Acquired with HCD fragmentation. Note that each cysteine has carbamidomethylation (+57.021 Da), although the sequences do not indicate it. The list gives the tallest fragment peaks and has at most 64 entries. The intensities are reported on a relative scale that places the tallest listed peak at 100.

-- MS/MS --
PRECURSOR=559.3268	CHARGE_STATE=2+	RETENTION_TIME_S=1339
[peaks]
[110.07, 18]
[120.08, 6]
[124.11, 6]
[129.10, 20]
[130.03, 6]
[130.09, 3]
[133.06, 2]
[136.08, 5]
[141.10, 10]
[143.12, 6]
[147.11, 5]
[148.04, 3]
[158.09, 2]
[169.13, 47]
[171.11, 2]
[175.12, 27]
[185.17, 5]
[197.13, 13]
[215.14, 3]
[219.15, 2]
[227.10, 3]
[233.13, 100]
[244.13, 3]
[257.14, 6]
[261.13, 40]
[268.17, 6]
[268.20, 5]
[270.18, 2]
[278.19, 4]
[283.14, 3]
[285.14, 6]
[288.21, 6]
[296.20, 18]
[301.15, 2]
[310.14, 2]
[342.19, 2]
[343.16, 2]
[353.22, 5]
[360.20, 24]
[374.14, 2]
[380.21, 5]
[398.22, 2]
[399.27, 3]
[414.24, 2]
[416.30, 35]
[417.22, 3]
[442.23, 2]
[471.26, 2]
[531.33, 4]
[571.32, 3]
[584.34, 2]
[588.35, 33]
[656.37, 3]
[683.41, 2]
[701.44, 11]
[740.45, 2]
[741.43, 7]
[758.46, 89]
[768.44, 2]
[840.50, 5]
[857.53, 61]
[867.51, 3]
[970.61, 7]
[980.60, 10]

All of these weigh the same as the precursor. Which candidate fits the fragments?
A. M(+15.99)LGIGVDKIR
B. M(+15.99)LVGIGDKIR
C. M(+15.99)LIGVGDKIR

B (M(+15.99)LVGIGDKIR). The matched b and y ions number 7 for A, 12 for B and 8 for C.

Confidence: 99%
Peak labels: 143.12 (GI-28 internal) | 158.09 (y1-17) | 171.11 (GI internal) | 175.12 (y1) | 197.13 (b2-64) | 233.13 (a2) | 244.13 (DK internal) | 261.13 (b2) | 270.18 (LVG internal) | 288.21 (y2) | 296.20 (b3-64) | 301.15 (GDK internal) | 342.19 (b3-18) | 343.16 (GIGD internal) | 353.22 (b4-64) | 360.20 (b3) | 399.27 (y3-17) | 414.24 (IGDK internal) | 416.30 (y3) | 417.22 (b4) | 531.33 (y4) | 571.32 (y5-17) | 588.35 (y5) | 701.44 (y6) | 740.45 (y7-18) | 741.43 (y7-17) | 758.46 (y7) | 840.50 (y8-17) | 857.53 (y8) | 970.61 (y9)